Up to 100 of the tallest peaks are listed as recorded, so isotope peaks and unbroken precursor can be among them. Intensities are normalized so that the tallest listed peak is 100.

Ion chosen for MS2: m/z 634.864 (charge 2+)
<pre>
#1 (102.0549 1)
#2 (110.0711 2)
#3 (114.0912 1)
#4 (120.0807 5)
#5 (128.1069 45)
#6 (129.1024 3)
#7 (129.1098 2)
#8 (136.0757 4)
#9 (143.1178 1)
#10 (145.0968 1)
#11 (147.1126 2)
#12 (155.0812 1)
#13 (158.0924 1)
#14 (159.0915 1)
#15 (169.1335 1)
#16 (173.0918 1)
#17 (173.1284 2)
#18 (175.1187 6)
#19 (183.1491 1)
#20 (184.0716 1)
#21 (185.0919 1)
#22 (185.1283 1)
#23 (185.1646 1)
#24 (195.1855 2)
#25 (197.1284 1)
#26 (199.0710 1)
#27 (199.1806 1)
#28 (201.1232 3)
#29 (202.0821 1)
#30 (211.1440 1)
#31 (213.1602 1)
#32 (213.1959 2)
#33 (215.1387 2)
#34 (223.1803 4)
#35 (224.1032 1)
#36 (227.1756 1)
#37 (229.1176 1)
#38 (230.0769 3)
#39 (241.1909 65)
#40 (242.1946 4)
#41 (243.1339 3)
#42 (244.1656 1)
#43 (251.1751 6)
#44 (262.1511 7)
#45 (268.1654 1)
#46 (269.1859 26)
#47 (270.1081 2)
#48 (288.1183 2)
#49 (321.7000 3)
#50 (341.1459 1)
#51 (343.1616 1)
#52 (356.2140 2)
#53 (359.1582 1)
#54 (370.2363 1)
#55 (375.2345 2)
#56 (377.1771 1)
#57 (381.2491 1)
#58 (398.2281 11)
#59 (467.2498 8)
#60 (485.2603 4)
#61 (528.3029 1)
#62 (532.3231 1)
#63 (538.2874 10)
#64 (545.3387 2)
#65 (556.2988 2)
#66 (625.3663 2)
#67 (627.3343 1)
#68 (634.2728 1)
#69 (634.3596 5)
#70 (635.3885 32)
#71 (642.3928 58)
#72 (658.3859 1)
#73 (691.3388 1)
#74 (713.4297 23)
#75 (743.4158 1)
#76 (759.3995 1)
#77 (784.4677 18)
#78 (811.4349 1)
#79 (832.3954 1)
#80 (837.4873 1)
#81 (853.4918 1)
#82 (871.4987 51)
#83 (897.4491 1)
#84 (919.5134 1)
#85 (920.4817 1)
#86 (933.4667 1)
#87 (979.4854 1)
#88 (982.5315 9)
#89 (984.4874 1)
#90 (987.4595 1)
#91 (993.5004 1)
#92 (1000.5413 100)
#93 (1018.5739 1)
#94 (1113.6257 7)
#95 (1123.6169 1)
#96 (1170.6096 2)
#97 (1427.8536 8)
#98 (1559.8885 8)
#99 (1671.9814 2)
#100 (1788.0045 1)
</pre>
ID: [Acetyl]-LIESAAPGIISR
Confidence in the match: 85%
Lower-ranked matches: something unlisted - 15%
Modified residues: acetylation on the N-terminus
Precursor neutral mass: 1267.713 Da
Residues whose order the peaks leave open: G8-I9
What each peak is:
1000.5413  y10
241.1909  a2
642.3928  y6
871.4987  y9
128.1069  a1
269.1859  b2
713.4297  y7
784.4677  y8
398.2281  b3
538.2874  b5-H2O
982.5315  y10-H2O
467.2498  b4-H2O
1113.6257  y11
262.1511  y2
251.1751  b2-H2O
175.1187  y1
242.1946  a2 iso1
485.2603  b4
201.1232  internal IS
243.1339  internal IE
321.7000  y6 2+
556.2988  b5
270.1081  internal ESA-H2O
375.2345  y3
288.1183  internal ESA
625.3663  y6-NH3
173.1284  internal IS-CO
215.1387  internal IE-CO
129.1098  a1 iso1
545.3387  y5
627.3343  b6
199.1806  internal II-CO
359.1582  internal ESAA
102.0549  imm. E
268.1654  internal PGI
227.1756  internal II
155.0812  internal PG
370.2363  a3
158.0924  y1-NH3
381.2491  internal PGII
853.4918  y9-H2O
528.3029  a5

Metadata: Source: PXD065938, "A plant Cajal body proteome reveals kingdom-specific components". The sample derives from Nicotiana benthamiana. Sample details: material: leaf nuclear fractions and isolated Cajal bodies; extract: fluorescence-activated sorted nuclei and particles, crosslink reversed; method: label-free, Orbitrap Exploris 480, top20 HCD; pooled peak list. The protease here was trypsin. The software merged each recognised isotope cluster into one peak at charge 1.